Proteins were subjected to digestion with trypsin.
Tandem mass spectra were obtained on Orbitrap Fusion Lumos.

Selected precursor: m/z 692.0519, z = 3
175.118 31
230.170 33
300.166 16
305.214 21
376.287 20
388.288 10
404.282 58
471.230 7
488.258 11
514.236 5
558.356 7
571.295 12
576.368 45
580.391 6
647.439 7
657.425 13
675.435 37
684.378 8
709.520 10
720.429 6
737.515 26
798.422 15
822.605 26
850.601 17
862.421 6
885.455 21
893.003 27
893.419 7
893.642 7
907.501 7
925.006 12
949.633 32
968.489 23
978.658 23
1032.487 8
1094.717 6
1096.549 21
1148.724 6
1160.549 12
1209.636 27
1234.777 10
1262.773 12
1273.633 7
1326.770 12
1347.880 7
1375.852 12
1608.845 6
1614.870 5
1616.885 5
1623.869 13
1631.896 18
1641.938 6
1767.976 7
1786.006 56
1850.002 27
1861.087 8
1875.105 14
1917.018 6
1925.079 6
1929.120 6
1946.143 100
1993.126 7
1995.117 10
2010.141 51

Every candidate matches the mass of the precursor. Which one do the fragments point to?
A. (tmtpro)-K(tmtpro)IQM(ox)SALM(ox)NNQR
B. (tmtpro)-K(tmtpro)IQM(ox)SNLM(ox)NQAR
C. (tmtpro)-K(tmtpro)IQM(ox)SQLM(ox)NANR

Option: B; peptide: (tmtpro)-K(tmtpro)IQM(ox)SNLM(ox)NQAR.

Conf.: near certain, 99%
Peak labels: y1 = 175.118 | tag ion = 305.214 | y4-NH3 = 471.230 | y4 = 488.258 | y5-CH4SO = 571.295 | y6-CH4SO = 684.378 | a1 = 709.520 | b7 2+ = 720.429 | b1 = 737.515 | y7-CH4SO = 798.422 | a2 = 822.605 | b2 = 850.601 | y7 = 862.421 | y8-CH4SO = 885.455 | b3 = 978.658 | y9-CH4SO = 1032.487 | b5-CH4SO = 1148.724 | y10-CH4SO = 1160.549 | b6-CH4SO = 1262.773 | y11-CH4SO = 1273.633 | b6 = 1326.770 | b7-CH4SO = 1375.852